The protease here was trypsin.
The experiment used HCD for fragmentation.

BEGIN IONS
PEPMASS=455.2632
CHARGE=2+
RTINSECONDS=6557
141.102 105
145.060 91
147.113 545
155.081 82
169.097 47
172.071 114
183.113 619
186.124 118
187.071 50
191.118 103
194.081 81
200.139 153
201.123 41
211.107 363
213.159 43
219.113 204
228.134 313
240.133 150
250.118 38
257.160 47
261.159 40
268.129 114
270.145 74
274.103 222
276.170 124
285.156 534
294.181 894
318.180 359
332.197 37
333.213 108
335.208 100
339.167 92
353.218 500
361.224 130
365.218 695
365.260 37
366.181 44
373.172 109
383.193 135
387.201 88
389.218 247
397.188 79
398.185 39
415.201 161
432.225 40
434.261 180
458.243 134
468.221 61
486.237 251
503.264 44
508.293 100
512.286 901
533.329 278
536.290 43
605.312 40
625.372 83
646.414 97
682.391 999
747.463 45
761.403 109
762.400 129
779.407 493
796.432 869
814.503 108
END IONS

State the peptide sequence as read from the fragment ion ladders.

Precursor: m/z 455.2632; charge: 2+; neutral mass: 908.512 Da.

y-ion ladder, read starting at the C-terminus, from H2O plus a proton (19.018):
y1 147.113: +128.095 = K
y2 294.181: +147.068 = F
y3 365.218: +71.037 = A
y4 512.286: +147.068 = F
y5 625.372: +113.086 = L/I
y6 682.391: +57.019 = G
y7 796.432: +114.041 = N
Taking the last y ion from MH+ leaves 113.09 = L/I

b ladder (N-terminus first), start = proton (1.007):
b2 228.134: +227.127 = a gap consistent with A + R, or L/I + N, or Q + V
b3 285.156: +57.022 = G

LNGLFAFK is the matched peptide, and its calculated mass is 908.512 Da. Note that the steps do not separate L from I.

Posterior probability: 99%
Peak assignments: [(147.113, "y1"), (294.181, "y2"), (365.218, "y3"), (512.286, "y4"), (625.372, "y5"), (682.391, "y6"), (796.432, "y7"), (228.134, "b2"), (285.156, "b3"), (276.170, "y2-H2O"), (779.407, "y7-NH3"), (211.107, "b2-NH3"), (268.129, "b3-NH3"), (200.139, "a2"), (257.160, "a3"), (172.071, "NG internal"), (191.118, "FA-CO internal"), (219.113, "FA internal"), (261.159, "LF internal"), (318.180, "GLF internal"), (332.197, "LFA internal"), (366.181, "FAF internal"), (389.218, "GLFA internal"), (432.225, "NGLF internal")]